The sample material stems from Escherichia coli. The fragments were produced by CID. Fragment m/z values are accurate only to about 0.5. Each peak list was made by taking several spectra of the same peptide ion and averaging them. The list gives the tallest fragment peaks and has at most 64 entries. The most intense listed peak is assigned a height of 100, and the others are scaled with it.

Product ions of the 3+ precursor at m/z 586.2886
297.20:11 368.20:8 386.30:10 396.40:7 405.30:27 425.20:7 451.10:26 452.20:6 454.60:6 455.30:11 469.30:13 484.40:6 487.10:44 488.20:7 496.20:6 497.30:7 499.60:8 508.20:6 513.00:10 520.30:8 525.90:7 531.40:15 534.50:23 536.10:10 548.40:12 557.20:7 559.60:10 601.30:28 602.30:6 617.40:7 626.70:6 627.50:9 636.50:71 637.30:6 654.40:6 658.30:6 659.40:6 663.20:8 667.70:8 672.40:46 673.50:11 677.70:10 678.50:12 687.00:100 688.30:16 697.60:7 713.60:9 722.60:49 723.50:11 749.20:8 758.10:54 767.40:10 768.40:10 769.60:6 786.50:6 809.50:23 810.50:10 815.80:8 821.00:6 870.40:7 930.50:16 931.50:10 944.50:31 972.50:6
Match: QNAATLWYHANTPNR
ID confidence: secure
Formula: C77H113N25O23
Monoisotopic mass: 1755.8441 Da
Explained intensity: 60%
Protein match: Cell division protein FtsP (ftsP, P26648)
Organism: Escherichia coli
Stretches of unproven order: Q1-N2, L6-W7, N11-T12, P13-R15
Ions assigned: 297.20 (b3-NH3), 386.30 (y3), 405.30 (y7(2+)), 469.30 (b5-NH3 or y4-H2O), 487.10 (y8(2+) or y4), 534.50 (b9-H2O(2+)), 601.30 (y5), 602.30 (y5 13C), 636.50 (y10(2+)), 654.40 (y6-H2O), 672.40 (y6), 673.50 (y6 13C), 687.00 (y11(2+)), 713.60 (y12-H2O(2+)), 722.60 (y12(2+)), 758.10 (y13(2+)), 767.40 (b7-H2O), 809.50 (y7), 810.50 (y7 13C), 930.50 (b8-H2O), 931.50 (b8-H2O 13C), 972.50 (y8)